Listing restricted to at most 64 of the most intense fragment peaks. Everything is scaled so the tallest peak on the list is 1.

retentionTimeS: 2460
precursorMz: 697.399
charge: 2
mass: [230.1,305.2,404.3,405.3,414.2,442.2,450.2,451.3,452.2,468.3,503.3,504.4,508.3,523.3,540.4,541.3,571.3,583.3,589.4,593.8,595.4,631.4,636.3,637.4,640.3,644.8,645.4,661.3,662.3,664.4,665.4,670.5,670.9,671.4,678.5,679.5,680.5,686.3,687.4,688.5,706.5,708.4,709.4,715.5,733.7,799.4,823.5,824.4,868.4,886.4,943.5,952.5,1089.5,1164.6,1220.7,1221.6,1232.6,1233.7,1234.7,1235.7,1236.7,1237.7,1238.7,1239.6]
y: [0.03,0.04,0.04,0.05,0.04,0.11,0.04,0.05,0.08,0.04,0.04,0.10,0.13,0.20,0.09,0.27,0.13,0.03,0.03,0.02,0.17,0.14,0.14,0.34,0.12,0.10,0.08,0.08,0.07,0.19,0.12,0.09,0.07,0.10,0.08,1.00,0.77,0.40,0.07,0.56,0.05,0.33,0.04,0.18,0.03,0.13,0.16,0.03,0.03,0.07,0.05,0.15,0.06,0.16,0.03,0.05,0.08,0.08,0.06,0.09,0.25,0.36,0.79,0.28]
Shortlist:
1. [+304.2071]-HEDLSGK[+304.2071], probability 99%
Formula: C48[13C]14H102N12[15N]4O19
Matched intensity: 27%
Backbone bonds with an ion: 6 of 6
From protein: Putative serine protease (KY5_1493, A0A291Q463)
Organism: Streptomyces formicae
Observed mass: 1392.783 Da
Order taken from the database: none
Marked peaks: 414.2: a1, 442.2: b1, 451.3: y1, 508.3: y2, 571.3: b2, 595.4: y3, 686.3: b3, 687.4: b3 13C, 688.5: precursor-H2O(2+), 708.4: y4, 709.4: y4 13C, 799.4: b4, 823.5: y5, 824.4: y5 13C, 868.4: b5-H2O, 886.4: b5, 943.5: b6, 952.5: y6

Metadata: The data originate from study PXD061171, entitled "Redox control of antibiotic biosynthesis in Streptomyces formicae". The sample originates from Streptomyces formicae. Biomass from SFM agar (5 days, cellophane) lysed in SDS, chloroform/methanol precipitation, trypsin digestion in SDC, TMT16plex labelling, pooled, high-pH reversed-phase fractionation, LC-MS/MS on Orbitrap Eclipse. Digestion was done with trypsin. Peptides were fragmented with CID and the spectra were recorded on Orbitrap Eclipse. Low-resolution MS/MS; allow 0.5 m/z on fragment masses.